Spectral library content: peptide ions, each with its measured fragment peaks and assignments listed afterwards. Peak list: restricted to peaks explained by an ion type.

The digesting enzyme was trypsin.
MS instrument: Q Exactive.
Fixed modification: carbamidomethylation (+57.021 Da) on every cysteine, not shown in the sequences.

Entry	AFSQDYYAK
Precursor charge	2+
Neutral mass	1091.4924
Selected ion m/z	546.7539
* 84.044	148 (imm(Q-17))
* 84.081	501 (imm(K-17))
* 101.072	103 (imm(Q))
* 120.081	999 (imm(F))
* 129.102	768 (y1-18)
* 130.086	216 (y1-17)
* 136.076	660 (imm(Y))
* 147.113	378 (y1)
* 191.118	500 (a2)
* 201.124	120 (y2-17)
* 216.098	91 (internal SQ)
* 218.150	231 (y2)
* 219.113	98 (b2)
* 279.098	72 (internal DY)
* 331.126	133 (internal SQD)
* 381.214	143 (y3)
* 544.278	144 (y4)
* 659.305	175 (y5)
* 874.394	270 (y7)
Estimated probability: 99%

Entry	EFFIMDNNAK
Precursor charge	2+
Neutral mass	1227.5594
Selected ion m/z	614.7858
* 104.053	26 (imm(M))
* 120.081	999 (imm(F))
* 129.102	88 (y1-18)
* 130.086	27 (y1-17)
* 147.112	54 (y1)
* 218.149	44 (y2)
* 229.092	30 (internal NN)
* 230.076	39 (internal DN)
* 233.164	134 (internal FI-28)
* 249.122	450 (a2)
* 259.107	62 (b2-18)
* 261.158	34 (internal FI)
* 277.117	166 (b2)
* 315.164	32 (y3-17)
* 332.191	61 (y3)
* 344.121	18 (internal DNN)
* 406.172	17 (b3-18)
* 429.208	37 (y4-17)
* 446.236	105 (y4)
* 475.160	31 (internal MDNN)
* 544.235	40 (y5-17)
* 561.260	103 (y5)
* 675.277	21 (y6-17)
* 692.300	298 (y6)
* 805.383	122 (y7)
* 952.449	54 (y8)
Estimated probability: 99%